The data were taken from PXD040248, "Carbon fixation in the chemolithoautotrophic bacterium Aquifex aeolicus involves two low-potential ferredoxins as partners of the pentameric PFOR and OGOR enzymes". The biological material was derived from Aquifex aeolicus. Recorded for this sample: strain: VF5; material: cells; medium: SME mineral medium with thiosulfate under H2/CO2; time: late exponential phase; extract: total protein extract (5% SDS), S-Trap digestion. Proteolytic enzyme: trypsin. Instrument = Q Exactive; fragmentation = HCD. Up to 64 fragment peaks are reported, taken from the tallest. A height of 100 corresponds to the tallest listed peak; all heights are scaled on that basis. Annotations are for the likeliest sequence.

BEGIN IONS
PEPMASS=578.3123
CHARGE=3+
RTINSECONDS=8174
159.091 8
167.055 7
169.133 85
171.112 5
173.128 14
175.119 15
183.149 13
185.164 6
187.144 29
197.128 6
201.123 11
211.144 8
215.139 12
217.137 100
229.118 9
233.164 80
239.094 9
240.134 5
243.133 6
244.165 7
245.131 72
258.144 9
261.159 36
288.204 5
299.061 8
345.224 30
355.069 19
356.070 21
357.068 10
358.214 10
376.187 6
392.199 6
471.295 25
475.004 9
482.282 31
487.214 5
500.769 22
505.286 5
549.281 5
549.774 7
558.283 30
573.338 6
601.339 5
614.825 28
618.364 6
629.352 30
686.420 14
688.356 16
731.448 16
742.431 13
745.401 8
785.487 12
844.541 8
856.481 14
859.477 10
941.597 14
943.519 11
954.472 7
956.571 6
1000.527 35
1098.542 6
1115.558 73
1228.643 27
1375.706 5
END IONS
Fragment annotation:
- a2, 217.137
- internal-IF-CO, 233.164
- y10, 1115.558
- b2, 245.131
- internal-IF, 261.159
- y9, 1000.527
- y4, 482.282
- y3, 345.224
- y5, 629.352
- y10²⁺, 558.283
- y11²⁺, 614.825
- y11, 1228.643
- y9²⁺, 500.769
- y12²⁺, 688.356
- y1, 175.119
- y7, 856.481
- y6, 742.431
- internal-ID-CO, 201.123
- y8, 943.519
- b3, 358.214
- internal-ID, 229.118
- y10-NH3²⁺, 549.774
- internal-FID, 376.187
- y10-NH3, 1098.542
- b5, 618.364
- internal-MIF, 392.199
- internal-GI, 171.112
- y12, 1375.706
- y10-H2O²⁺, 549.281
- y2, 288.204
- b4, 505.286
Plausible peptides:
#1 LMIFIDGSNLFHGIR: 99%
Mods: none | Calculated monoisotopic mass: 1731.9130 Da | Mass error: +1.2 ppm | Matched intensity: 64% | Bonds covered: 13 of 14 | Species: Aquifex aeolicus | Residues whose order the peaks leave open: L1-M2
Probable second peptide in the scan: GVTLVIEGVLR/2 at m/z 578.36, with b3 258.144, y5 573.338, y6 686.420, y7 785.487